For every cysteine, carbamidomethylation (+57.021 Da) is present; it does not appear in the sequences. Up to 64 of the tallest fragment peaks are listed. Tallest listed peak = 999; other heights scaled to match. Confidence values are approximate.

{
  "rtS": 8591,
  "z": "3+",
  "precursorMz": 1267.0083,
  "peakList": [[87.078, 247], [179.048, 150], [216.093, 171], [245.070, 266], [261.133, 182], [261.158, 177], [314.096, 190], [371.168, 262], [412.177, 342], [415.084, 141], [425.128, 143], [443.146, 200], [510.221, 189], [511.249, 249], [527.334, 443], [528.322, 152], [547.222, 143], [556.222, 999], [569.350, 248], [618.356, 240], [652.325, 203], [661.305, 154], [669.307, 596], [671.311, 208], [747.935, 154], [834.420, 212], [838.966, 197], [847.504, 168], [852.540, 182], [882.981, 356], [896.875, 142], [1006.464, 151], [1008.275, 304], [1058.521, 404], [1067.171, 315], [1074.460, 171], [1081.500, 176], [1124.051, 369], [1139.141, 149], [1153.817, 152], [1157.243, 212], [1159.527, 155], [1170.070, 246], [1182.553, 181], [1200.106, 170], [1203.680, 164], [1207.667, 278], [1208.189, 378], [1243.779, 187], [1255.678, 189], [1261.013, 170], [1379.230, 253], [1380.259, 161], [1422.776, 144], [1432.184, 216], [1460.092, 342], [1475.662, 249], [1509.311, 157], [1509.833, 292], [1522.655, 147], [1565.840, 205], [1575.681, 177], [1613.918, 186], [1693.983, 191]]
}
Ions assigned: 527.33: y5, 569.35: y11²⁺, 1693.98: y17, 882.98: y18²⁺ +A, 1139.14: y24²⁺, 1207.67: y25²⁺ +H, 1379.23: y28²⁺ +DEV, 1509.31: y30²⁺ +FI, 1565.84: y31²⁺ +L, 314.10: b3 +(-17.03)-QSD, 443.15: b4 +E, 556.22: b5 +I, 669.31: b6 +I, 618.36: y12-NH3²⁺, 838.97: y17-NH3²⁺, 1613.92: y32-NH3²⁺, 425.13: b4-H2O, 1261.01: precursor-H2O³⁺
Interpretation: (-17.03)-QSDEIILFIDEVHTLIGAGAAEGAIDAANILKPALAR
Confidence: 90%
Next best: -
Error: -4.5 ppm
Matched intensity: 35%
Bonds covered: 12 of 36
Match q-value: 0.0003
Precursor neutral mass: 3798.003 Da

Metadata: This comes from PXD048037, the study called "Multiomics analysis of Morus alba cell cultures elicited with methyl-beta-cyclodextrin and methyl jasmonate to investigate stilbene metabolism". In terms of species, the sample is from Morus alba. The protein sample was treated with trypsin for digestion. Acquisition details: instrument 6550 iFunnel Q-TOF LC/MS, fragmentation CID.